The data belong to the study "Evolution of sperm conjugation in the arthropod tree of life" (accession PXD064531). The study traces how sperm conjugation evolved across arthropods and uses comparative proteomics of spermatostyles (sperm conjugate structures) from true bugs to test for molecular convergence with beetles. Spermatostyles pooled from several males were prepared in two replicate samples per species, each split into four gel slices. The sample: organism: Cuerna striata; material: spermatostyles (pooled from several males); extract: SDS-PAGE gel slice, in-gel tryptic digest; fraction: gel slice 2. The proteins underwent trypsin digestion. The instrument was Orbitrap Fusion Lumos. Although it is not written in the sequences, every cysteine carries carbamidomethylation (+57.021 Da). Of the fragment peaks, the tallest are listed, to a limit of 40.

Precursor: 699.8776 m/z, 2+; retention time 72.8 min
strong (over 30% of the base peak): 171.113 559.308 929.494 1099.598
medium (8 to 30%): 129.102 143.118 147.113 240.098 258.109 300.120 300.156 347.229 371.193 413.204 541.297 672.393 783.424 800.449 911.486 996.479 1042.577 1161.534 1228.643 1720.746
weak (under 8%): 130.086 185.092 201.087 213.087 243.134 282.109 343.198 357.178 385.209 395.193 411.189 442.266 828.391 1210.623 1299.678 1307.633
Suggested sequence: VAEGLEQLPDSIK
Posterior probability: 0.99
Mods: none
Theoretical neutral mass: 1397.7402 Da
Precursor mass error: +0.3 ppm
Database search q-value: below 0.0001
Source protein: 27 kDa hemolymph protein (g.678, A0A1B6GKM1)
Position in protein: 29-41
Residues whose order the peaks leave open: P9-D10, S11-I12
Peak identities: y1-H2O (129.102), y1-NH3 (130.086), a2 (143.118), y1 (147.113), b2 (171.113), internal PD-CO (185.092), internal AE (201.087), internal PD (213.087), internal EQ-H2O (240.098), internal LE (243.134), internal EQ (258.109), internal PDS-H2O (282.109), internal PDS (300.120), b3 (300.156), y3 (347.229), b4 (357.178), internal LEQ (371.193), internal LPDS (413.204), y5-H2O (541.297), y5 (559.308), y6 (672.393), y7-NH3 (783.424), y7 (800.449), y8-H2O (911.486), y8 (929.494), y9 (1042.577), y10 (1099.598), y11-H2O (1210.623), y11 (1228.643), y12 (1299.678)